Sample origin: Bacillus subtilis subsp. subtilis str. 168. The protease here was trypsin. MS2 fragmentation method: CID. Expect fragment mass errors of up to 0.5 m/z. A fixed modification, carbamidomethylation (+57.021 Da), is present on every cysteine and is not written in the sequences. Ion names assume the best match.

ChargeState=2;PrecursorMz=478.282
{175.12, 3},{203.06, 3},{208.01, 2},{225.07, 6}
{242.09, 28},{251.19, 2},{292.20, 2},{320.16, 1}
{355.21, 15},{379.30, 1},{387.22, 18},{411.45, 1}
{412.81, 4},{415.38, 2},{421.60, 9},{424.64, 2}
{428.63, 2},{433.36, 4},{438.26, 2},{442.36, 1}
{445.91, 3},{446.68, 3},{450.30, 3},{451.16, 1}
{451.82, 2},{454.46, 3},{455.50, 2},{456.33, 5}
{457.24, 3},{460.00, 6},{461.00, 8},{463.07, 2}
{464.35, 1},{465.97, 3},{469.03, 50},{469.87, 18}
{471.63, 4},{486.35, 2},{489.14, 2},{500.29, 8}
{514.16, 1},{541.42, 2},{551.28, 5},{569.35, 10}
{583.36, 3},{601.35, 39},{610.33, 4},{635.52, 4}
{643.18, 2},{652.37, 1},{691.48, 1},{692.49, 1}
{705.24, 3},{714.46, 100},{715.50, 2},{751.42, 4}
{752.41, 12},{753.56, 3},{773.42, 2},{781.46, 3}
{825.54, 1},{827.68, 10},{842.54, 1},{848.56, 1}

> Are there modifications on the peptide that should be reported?
No reportable modification.

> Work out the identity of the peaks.
175.12 (y1 +R); 387.22 (y3 +PD); 500.29 (y4 +L); 601.35 (y5 +T); 714.46 (y6 +L); 421.60 (y7(2+) +Q); 242.09 (b2 +IQ); 355.21 (b3 +L); 456.33 (b4 +T); 569.35 (b5 +L); 781.46 (b7 +PD); 583.36 (y5-H2O); 225.07 (b2-NH3); 438.26 (b4-H2O); 551.28 (b5-H2O); 469.03 (p-H2O(2+)); 715.50 (y6 isotope)

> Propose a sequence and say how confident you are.
* IQLTLPDR 99%

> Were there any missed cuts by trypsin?
Zero missed sites.